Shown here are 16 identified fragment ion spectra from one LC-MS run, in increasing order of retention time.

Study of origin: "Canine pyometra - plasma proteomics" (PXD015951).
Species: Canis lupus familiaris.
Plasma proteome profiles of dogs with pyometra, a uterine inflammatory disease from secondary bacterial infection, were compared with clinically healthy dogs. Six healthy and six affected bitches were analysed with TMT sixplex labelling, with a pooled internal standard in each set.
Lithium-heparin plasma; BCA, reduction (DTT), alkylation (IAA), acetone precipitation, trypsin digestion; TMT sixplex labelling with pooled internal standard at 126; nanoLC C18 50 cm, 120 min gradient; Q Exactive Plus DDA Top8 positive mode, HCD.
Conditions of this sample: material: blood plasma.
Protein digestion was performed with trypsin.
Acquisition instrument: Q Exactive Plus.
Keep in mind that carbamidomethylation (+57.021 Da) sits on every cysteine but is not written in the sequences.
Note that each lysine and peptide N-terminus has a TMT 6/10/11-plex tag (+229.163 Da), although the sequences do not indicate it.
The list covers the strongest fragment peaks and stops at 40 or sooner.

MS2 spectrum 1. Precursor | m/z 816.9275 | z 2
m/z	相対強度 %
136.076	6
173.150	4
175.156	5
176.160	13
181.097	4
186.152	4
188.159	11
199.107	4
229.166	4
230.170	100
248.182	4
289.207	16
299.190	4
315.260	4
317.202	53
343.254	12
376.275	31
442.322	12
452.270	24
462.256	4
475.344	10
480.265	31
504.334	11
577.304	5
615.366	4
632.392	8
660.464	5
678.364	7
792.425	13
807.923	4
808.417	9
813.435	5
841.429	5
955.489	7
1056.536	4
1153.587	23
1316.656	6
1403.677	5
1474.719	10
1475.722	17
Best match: SYPTYCQQK - 99%
Labelled peaks: 136.08: imm Y, 181.10: internal PT-H2O, 199.11: internal PT, 230.17: intact tag, 289.21: a1, 317.20: b1, 376.28: y1, 452.27: a2, 462.26: b2-H2O, 480.27: b2, 504.33: y2, 615.37: y3-NH3, 632.39: y3, 678.36: b4, 792.43: y4, 807.92: parent-H2O++, 808.42: parent-NH3++, 813.44: a5, 841.43: b5, 955.49: y5, 1056.54: y6, 1153.59: y7, 1316.66: y8

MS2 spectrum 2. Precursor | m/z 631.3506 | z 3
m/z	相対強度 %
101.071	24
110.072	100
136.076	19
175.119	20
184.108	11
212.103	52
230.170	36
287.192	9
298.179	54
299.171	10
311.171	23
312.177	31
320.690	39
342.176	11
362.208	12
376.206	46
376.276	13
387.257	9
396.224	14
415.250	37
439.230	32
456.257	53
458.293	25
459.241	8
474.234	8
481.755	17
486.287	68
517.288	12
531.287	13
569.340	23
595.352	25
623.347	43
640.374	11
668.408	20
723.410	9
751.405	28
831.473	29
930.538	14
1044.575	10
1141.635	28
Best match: GQAHQPNVYVLPPSR - 99%
Labelled peaks: 101.07: imm Q, 110.07: imm H, 136.08: imm Y, 175.12: y1, 184.11: internal PN-CO, 212.10: internal PN, 230.17: intact tag, 287.19: b1, 311.17: internal PNV, 312.18: b4++, 342.18: y3-NH3, 362.21: internal VYV, 376.21: b5++, 387.26: a2, 415.25: b2, 439.23: y4-NH3, 456.26: y4, 458.29: a3, 474.23: internal PNVY, 481.76: b7++, 486.29: b3, 531.29: b8++, 569.34: y5, 595.35: a4, 623.35: b4, 668.41: y6, 723.41: a5, 751.41: b5, 831.47: y7, 930.54: y8, 1044.58: y9, 1141.64: y10

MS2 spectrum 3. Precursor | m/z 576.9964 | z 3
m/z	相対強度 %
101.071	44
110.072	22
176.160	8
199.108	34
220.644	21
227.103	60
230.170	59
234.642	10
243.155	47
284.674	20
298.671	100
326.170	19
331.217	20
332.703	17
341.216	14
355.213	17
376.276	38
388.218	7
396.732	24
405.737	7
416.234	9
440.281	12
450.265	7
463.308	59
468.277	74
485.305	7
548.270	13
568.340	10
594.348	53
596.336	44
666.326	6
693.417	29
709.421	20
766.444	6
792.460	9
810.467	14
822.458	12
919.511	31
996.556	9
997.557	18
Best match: THQLTPEVMSK - 99%
Labelled peaks: 101.07: imm Q, 110.07: imm H, 199.11: internal TP, 227.10: internal PE, 230.17: intact tag, 234.64: b2++, 298.67: b3++, 326.17: internal PEV, 331.22: b1, 355.21: b4++, 376.28: y1, 396.73: b5-H2O++, 405.74: b5++, 440.28: a2, 450.27: b2-H2O, 463.31: y2, 468.28: b2, 568.34: a3, 594.35: y3, 596.34: b3, 693.42: y4, 709.42: b4, 792.46: b5-H2O, 810.47: b5, 822.46: y5, 919.51: y6

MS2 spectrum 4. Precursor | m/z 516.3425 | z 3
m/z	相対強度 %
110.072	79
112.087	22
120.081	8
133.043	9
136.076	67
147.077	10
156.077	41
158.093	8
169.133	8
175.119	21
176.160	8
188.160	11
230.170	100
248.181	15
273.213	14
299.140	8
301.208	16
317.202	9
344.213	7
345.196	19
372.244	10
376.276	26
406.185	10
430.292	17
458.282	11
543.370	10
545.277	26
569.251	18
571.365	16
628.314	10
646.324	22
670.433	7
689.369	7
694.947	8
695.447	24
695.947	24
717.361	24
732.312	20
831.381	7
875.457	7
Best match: AAIESIKK - 90%
Labelled peaks: 230.17: intact tag, 273.21: a1, 301.21: b1, 372.24: b2, 376.28: y1
Another precursor seems to contribute: AEDTAVYYCAR, 3+, precursor 516.58. Ions: 175.12: y1, 406.19: y3, 545.28: b3, 569.25: y4, 646.32: b4, 717.36: b5, 732.31: y5, 831.38: y6

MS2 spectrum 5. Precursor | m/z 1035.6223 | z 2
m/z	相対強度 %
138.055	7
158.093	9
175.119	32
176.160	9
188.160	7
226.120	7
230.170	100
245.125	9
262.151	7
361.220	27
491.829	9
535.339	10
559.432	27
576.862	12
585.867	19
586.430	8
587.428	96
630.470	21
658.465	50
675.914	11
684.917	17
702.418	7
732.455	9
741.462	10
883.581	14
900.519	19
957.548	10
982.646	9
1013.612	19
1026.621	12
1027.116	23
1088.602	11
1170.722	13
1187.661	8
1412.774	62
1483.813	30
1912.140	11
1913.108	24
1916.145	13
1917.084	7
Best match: KAPQVSTPTLVEVSR - 99%
Labelled peaks: 158.09: y1-NH3, 175.12: y1, 226.12: internal PQ, 230.17: intact tag, 245.13: y2-NH3, 262.15: y2, 361.22: y3, 559.43: a1, 576.86: b7-H2O++, 585.87: b7++, 587.43: b1, 630.47: a2, 658.47: b2, 675.91: b9-H2O++, 684.92: b9++, 702.42: y6, 732.46: b10-H2O++, 741.46: b10++, 883.58: b4, 900.52: y8, 982.65: b5, 1026.62: parent-H2O++, 1027.12: parent-NH3++, 1088.60: y10, 1170.72: b7, 1187.66: y11, 1412.77: y13, 1483.81: y14

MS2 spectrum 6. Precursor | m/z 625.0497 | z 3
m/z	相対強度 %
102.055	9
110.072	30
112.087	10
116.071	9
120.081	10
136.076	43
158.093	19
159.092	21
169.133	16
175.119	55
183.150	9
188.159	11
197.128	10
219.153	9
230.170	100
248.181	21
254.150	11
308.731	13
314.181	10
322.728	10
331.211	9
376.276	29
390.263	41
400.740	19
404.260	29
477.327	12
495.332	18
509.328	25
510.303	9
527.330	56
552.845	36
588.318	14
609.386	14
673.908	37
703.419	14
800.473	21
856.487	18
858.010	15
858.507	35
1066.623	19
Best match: GKYPLSIEPVGVR - 99%
Labelled peaks: 102.06: imm E, 112.09: imm R-NH3, 136.08: imm Y, 158.09: y1-NH3, 169.13: internal PV-CO, 175.12: y1, 197.13: internal PV, 230.17: intact tag, 254.15: internal PVG, 314.18: y3-NH3, 322.73: b2++, 331.21: y3, 404.26: b3++, 509.33: b5++, 510.30: y5-NH3, 527.33: y5, 552.85: b6++, 609.39: b7++, 673.91: b8++, 800.47: b11++, 856.49: y8, 1066.62: y10

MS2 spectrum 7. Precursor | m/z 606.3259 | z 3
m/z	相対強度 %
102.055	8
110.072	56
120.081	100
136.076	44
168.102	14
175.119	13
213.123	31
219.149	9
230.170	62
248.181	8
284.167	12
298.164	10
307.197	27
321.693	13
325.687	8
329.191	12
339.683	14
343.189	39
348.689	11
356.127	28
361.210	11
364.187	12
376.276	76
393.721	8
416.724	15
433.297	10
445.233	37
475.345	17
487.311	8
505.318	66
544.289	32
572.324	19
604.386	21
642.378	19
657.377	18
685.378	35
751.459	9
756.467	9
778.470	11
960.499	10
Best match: AQDLYQEMLLAHR - 90%
Labelled peaks: 102.06: imm E, 110.07: imm H, 136.08: imm Y, 175.12: y1, 230.17: intact tag, 544.29: b3, 657.38: b4

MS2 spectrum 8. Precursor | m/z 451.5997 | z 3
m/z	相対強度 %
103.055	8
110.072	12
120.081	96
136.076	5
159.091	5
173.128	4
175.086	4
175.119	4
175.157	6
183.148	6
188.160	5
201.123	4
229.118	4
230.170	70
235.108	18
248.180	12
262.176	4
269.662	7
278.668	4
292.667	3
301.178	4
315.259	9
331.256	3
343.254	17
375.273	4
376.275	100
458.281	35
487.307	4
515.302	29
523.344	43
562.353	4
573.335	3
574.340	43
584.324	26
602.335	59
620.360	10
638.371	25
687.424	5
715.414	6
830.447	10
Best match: LDGSLDFK - 99%
Labelled peaks: 120.08: imm F, 173.13: internal SL-CO, 201.12: internal SL, 229.12: internal LD, 230.17: intact tag, 262.18: y2++, 315.26: a1, 343.25: b1, 376.28: y1, 458.28: b2, 487.31: a3, 515.30: b3, 523.34: y2, 574.34: a4, 584.32: b4-H2O, 602.34: b4, 620.36: y3-H2O, 638.37: y3, 687.42: a5, 715.41: b5, 830.45: b6

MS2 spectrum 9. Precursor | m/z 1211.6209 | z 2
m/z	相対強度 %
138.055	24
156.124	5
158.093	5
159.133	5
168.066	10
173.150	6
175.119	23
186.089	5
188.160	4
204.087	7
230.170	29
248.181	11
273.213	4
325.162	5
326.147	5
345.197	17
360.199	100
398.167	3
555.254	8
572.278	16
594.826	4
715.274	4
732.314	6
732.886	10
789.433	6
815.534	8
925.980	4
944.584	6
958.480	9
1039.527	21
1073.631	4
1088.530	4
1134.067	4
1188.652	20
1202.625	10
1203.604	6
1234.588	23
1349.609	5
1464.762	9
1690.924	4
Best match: DLKEEDFELLCPDGQR - 99%
Labelled peaks: 158.09: y1-NH3, 175.12: y1, 186.09: internal GQ, 230.17: intact tag, 345.20: b1, 360.20: y3, 398.17: internal PDGQ, 555.25: y5-NH3, 572.28: y5, 715.27: y6-NH3, 732.31: y6, 732.89: b8++, 789.43: b9++, 815.53: b3, 925.98: b11++, 944.58: b4, 958.48: y8, 1039.53: y15++, 1073.63: b5, 1188.65: b6, 1202.63: parent-H2O++, 1234.59: y10, 1349.61: y11, 1464.76: b8, 1690.92: b10

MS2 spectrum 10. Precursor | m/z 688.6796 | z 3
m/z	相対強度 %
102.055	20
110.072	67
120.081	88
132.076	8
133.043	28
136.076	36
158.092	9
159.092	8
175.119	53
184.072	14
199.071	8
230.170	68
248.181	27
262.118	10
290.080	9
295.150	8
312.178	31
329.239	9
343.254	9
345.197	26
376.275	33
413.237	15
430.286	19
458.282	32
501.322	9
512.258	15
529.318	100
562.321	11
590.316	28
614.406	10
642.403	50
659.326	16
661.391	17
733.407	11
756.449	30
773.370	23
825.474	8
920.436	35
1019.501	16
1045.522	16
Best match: DIAINCEVFNFAEHR - 99%
Labelled peaks: 102.06: imm E, 110.07: imm H, 120.08: imm F, 133.04: imm C(cam), 158.09: y1-NH3, 175.12: y1, 230.17: intact tag, 262.12: internal FN, 290.08: internal CE, 295.15: y2-NH3, 312.18: y2, 345.20: b1, 430.29: a2, 458.28: b2, 501.32: a3, 512.26: y4, 529.32: b3, 614.41: a4, 642.40: b4, 659.33: y5, 756.45: b5, 773.37: y6, 920.44: y7, 1019.50: y8, 1045.52: b7

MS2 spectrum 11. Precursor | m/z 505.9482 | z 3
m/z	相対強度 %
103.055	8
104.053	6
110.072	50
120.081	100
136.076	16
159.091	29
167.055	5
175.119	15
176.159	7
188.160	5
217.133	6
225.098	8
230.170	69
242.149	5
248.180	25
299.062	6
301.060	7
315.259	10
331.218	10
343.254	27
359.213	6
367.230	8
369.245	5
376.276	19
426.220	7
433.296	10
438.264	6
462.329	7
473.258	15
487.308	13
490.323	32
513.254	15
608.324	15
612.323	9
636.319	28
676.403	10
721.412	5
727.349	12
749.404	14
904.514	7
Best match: LFWLDVSHNR - 99%
Labelled peaks: 110.07: imm H, 120.08: imm F, 159.09: imm W, 175.12: y1, 225.10: internal SH, 230.17: intact tag, 315.26: a1, 343.25: b1, 426.22: y3, 462.33: a2, 490.32: b2, 513.25: y4, 612.32: y5, 676.40: b3, 727.35: y6, 904.51: b5

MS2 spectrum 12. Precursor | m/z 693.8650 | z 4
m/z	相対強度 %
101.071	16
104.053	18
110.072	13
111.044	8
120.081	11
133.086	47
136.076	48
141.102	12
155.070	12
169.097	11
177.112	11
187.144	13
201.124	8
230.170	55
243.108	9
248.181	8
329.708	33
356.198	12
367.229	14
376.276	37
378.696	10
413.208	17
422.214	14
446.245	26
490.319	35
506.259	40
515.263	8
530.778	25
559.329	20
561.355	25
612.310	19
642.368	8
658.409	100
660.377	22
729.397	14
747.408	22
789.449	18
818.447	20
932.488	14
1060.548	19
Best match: TDLTSANQYMSTVTIQMPANK - 99%
Labelled peaks: 101.07: imm Q, 104.05: imm M, 136.08: imm Y, 141.10: internal PA-CO, 169.10: internal PA, 201.12: internal TV, 230.17: intact tag, 243.11: internal NQ, 329.71: y4++, 376.28: y1, 446.25: b2, 490.32: y2, 559.33: b3, 561.36: y3, 642.37: b4-H2O, 658.41: y4, 660.38: b4, 729.40: b5-H2O, 747.41: b5, 789.45: y5, 818.45: b6, 932.49: b7, 1060.55: b8

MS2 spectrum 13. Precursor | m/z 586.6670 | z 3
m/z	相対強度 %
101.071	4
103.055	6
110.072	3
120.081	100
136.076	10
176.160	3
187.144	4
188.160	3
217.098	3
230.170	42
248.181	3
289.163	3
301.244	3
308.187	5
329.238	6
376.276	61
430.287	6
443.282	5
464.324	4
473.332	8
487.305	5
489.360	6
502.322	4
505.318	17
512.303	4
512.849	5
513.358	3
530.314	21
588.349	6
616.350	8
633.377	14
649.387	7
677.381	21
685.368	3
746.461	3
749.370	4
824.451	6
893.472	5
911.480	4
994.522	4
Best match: VNSFFSTLQEK - 99%
Labelled peaks: 101.07: imm Q, 120.08: imm F, 230.17: intact tag, 301.24: a1, 308.19: y3-H2O++, 329.24: b1, 376.28: y1, 443.28: b2, 487.31: y2-H2O, 502.32: a3, 505.32: y2, 512.30: b3-H2O, 530.31: b3, 616.35: y3-NH3, 633.38: y3, 649.39: a4, 677.38: b4, 746.46: y4, 824.45: b5, 893.47: b6-H2O, 911.48: b6, 994.52: b7-H2O

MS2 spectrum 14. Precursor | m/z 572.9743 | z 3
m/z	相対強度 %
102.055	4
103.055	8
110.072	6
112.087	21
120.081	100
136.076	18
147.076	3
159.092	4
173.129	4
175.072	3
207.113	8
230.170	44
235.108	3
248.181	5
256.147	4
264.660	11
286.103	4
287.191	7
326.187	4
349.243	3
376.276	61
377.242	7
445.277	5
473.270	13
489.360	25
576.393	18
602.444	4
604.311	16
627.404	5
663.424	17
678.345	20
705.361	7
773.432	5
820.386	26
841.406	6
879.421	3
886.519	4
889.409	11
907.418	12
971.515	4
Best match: GWMTDSFSSLK - 99%
Labelled peaks: 120.08: imm F, 147.08: internal SS-CO, 159.09: imm W, 175.07: internal SS, 207.11: internal SF-CO, 230.17: intact tag, 235.11: internal SF, 287.19: b1, 376.28: y1, 445.28: a2, 473.27: b2, 489.36: y2, 576.39: y3, 604.31: b3, 663.42: y4, 705.36: b4, 820.39: b5, 879.42: a6, 889.41: b6-H2O, 907.42: b6

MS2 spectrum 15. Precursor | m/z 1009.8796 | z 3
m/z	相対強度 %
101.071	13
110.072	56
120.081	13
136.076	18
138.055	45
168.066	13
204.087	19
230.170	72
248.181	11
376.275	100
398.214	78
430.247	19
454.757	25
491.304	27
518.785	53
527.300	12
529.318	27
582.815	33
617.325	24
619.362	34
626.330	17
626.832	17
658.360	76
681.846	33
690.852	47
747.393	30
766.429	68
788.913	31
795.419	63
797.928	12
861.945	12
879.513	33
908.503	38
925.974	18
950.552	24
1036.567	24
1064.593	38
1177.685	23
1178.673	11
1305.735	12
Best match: EAVEHLQQSELTQQLNALFQDK - 99%
Labelled peaks: 101.07: imm Q, 110.07: imm H, 120.08: imm F, 230.17: intact tag, 376.28: y1, 398.21: b5++, 430.25: b2, 454.76: b6++, 491.30: y2, 518.79: b7++, 529.32: b3, 582.82: b8++, 617.33: b9-H2O++, 619.36: y3, 626.33: b9++, 626.83: b9++ isotope, 658.36: b4, 681.85: b10-H2O++, 690.85: b10++, 747.39: b11++, 766.43: y4, 788.91: b12-H2O++, 795.42: b5, 861.95: b13++, 879.51: y5, 908.50: b6, 925.97: b14++, 950.55: y6, 1036.57: b7, 1064.59: y7, 1177.69: y8, 1305.74: y9

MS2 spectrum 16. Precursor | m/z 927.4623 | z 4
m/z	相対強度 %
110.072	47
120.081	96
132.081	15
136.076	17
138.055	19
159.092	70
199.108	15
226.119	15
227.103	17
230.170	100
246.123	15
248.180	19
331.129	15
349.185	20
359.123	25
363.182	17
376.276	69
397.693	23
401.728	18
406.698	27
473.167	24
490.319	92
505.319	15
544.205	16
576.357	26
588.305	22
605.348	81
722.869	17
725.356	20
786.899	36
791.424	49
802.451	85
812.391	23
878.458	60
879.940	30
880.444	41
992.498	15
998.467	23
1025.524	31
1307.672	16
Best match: DGWHSWPIVHQWPQGPSTVDAAFSWDNK - 99%
Labelled peaks: 110.07: imm H, 120.08: imm F, 159.09: imm W, 226.12: internal PQ, 230.17: intact tag, 363.18: b4++, 376.28: y1, 397.69: b5-H2O++, 406.70: b5++, 490.32: y2, 605.35: y3, 722.87: b10++, 725.36: b4, 786.90: b11++, 791.42: y4, 812.39: b5, 878.46: y5, 879.94: b12++, 880.44: b12++ isotope, 992.50: b14++, 998.47: b6, 1025.52: y6, 1307.67: b9